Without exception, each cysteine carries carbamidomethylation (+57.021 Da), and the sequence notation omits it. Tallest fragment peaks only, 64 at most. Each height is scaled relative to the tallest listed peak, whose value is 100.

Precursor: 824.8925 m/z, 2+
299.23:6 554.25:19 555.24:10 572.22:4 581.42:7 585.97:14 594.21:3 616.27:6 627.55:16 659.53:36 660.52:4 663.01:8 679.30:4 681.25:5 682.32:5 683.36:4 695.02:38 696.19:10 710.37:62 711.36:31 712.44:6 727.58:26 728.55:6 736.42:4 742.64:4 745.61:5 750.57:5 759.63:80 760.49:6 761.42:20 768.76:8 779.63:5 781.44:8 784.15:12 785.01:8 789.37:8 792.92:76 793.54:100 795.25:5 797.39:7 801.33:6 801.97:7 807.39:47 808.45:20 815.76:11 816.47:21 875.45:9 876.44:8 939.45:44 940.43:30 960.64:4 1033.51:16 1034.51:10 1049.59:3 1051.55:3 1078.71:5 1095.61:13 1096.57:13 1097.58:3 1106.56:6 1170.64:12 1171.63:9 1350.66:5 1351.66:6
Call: RAAPGQEPPEHM(+15.99)AEL [0.99]
Molecular formula: C69H109N21O24S | Bond coverage: 10 of 14 | Species: Homo sapiens | Stretches of unproven order: R1-A3, G5-Q6, P9-E10
Peak assignments:
299.23 6 b3
554.25 19 ?
555.24 10 ?
572.22 4 ?
581.42 7 b6
585.97 14 b11^2+
594.21 3 ?
616.27 6 y5
627.55 16 y11^2+
659.53 36 b12^2+
660.52 4 ?
663.01 8 ?
679.30 4 ?
681.25 5 ?
682.32 5 a7
683.36 4 ?
695.02 38 b13^2+
696.19 10 ?
710.37 62 b7
711.36 31 b7 iso1
712.44 6 ?
727.58 26 ?
728.55 6 ?
736.42 4 ?
742.64 4 ?
745.61 5 ?
750.57 5 ?
759.63 80 b14^2+
760.49 6 ?
761.42 20 ?
768.76 8 ?
779.63 5 ?
781.44 8 ?
784.15 12 ?
785.01 8 ?
789.37 8 b8-18
792.92 76 ?
793.54 100 ?
795.25 5 ?
797.39 7 ?
801.33 6 ?
801.97 7 ?
807.39 47 b8
808.45 20 b8 iso1
815.76 11 prec-18^2+
816.47 21 ?
875.45 9 ?
876.44 8 ?
939.45 44 y8
940.43 30 y8 iso1
960.64 4 ?
1033.51 16 b10
1034.51 10 b10 iso1
1049.59 3 ?
1051.55 3 ?
1078.71 5 ?
1095.61 13 ?
1096.57 13 ?
1097.58 3 ?
1106.56 6 ?
1170.64 12 b11
1171.63 9 b11 iso1
1350.66 5 y12
1351.66 6 ?

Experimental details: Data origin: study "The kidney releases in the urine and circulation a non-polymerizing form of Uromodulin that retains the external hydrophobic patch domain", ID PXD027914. Taxonomy: Homo sapiens. The sample: method: Orbitrap Fusion Lumos, chymotrypsin digest, CID. Digestion of the proteins employed chymotrypsin. Acquired with CID fragmentation. Fragment m/z values are accurate only to about 0.5.